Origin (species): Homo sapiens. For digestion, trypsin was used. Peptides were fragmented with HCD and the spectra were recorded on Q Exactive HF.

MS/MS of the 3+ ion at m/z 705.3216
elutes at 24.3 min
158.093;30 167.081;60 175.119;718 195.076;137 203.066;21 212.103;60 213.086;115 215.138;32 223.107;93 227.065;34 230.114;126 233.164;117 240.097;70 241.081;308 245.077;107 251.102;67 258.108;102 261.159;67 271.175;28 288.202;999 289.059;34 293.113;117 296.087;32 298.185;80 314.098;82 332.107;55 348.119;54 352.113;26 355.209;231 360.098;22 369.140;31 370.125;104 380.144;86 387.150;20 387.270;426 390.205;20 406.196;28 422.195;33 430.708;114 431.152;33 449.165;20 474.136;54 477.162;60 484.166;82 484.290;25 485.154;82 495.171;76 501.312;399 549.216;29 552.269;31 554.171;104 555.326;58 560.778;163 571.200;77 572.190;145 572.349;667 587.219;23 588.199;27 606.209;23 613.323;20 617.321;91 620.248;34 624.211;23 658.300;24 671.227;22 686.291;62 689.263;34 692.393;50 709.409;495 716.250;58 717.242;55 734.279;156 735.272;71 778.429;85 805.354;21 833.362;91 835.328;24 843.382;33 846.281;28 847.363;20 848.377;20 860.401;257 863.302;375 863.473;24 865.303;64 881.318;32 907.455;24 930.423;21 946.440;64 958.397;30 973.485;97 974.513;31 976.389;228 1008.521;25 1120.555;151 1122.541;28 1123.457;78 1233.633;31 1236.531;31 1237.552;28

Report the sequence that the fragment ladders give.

The precursor has m/z 705.3216 and charge 3+, which gives a neutral mass of 2112.943 Da.

y series, read from the C-terminus, beginning at water plus a proton (19.018):
y1 175.119: +156.101 = R
y2 288.202: +113.083 = L/I
y3 387.270: +99.068 = V
y4 501.312: +114.042 = N
y5 572.349: +71.037 = A
y6 709.409: +137.060 = H
y7 860.401: +150.992 = C(+47.98)
y8 973.485: +113.084 = L/I
y9 1120.555: +147.070 = F
y10 1233.633: +113.078 = L/I
From the last y ion to the intact peptide (MH+): 880.32 = a gap of unknown composition

b ladder as read from the N-terminus, with a proton (1.007) as the base:
b2 258.108: +257.101 = a gap consistent with A + W, or C(+57.02) + P, or E + Q
b3 387.150: +129.042 = E
b(n) 881.318: +494.168 = a gap of unknown composition

The steps fix [257.101]E[494.168]LFLC(+47.98)HANVLR, where a mass stands for residues that they leave open. L = Leu or Ile.

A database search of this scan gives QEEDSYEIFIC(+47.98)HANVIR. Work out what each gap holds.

Gap 257.101 -> QE (257.101)
Gap 494.168 -> DSYE (494.165)
Total: 2112.942 Da calculated, 2112.943 Da from the precursor.

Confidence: fairly high
Identified fragments:
  288.202 y2
  175.119 y1
  572.349 y5
  709.409 y6
  387.270 y3
  501.312 y4
  863.302 b7-H2O
  241.081 b2-NH3
  860.401 y7
  355.209 y6^2
  976.389 b8-H2O
  560.778 y9^2
  1120.555 y9
  230.114 a2
  293.113 YE internal
  233.164 IF-CO internal
  430.708 y7^2
  245.077 ED internal
  370.125 b3-NH3
  258.108 b2
  973.485 y8
  223.107 SY-CO internal
  617.321 y10^2
  380.144 SYE internal
  314.098 EDS-H2O internal
  485.154 b4-NH3
  484.166 b4-H2O
  1123.457 b9-H2O
  571.200 b5-H2O
  495.171 EDSY internal
  240.097 b2-H2O
  251.102 SY internal
  261.159 IF internal
  555.326 y5-NH3
  332.107 EDS internal
  474.136 C(+47.98)HAN internal
  227.065 ED-H2O internal
  289.059 C(+47.98)H internal
  422.195 y7-NH3^2
  843.382 y7-NH3
  881.318 b7
  552.269 y9-NH3^2
  369.140 b3-H2O
  1236.531 b10-H2O
  1233.633 y10
  158.093 y1-NH3
  406.196 YEI internal
  271.175 y2-NH3
  484.290 y4-NH3
  360.098 C(+47.98)HA internal
  203.066 DS internal
  387.150 b3